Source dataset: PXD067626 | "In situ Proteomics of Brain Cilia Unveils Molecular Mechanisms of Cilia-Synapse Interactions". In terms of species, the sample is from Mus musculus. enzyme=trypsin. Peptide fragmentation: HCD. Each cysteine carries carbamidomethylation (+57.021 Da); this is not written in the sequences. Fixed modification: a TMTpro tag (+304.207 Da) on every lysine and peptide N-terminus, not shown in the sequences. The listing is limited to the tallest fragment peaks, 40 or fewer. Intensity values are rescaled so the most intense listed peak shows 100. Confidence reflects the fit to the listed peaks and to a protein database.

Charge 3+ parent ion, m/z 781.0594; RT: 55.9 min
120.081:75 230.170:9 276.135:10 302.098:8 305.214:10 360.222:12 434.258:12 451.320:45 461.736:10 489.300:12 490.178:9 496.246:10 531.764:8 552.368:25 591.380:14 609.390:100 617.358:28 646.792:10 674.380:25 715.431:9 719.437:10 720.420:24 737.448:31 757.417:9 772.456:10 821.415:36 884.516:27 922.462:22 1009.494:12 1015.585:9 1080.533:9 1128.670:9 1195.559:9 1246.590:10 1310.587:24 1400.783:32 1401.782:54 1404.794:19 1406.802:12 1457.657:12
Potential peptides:
#1 PSQGM[+15.9949]TSADDFFQGTK	near certain
Mods: oxidation on M5; Chemical formula: C89[13C]14H159N21[15N]4O34S; Calculated monoisotopic mass: 2340.1553 Da; Cleavages seen: 14 of 15; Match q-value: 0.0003; Protein match: Dihydropyrimidinase-related protein 1 (Crmp1, P97427); Location: 79-94; Taxon: Mus musculus
Matched peaks:
120.081,immonium F
276.135,FQ internal
302.098,ADD internal
305.214,intact tag
360.222,y4-H2O^2
451.320,y1
489.300,b2
552.368,y2
591.380,y3-H2O
609.390,y3
617.358,b3
674.380,b4
719.437,y4-H2O
720.420,y4-NH3
737.448,y4
757.417,b5-CH4SO
821.415,b5
884.516,y5
922.462,b6
1009.494,b7
1080.533,b8
1195.559,b9
1246.590,b10-CH4SO
1310.587,b10
1457.657,b11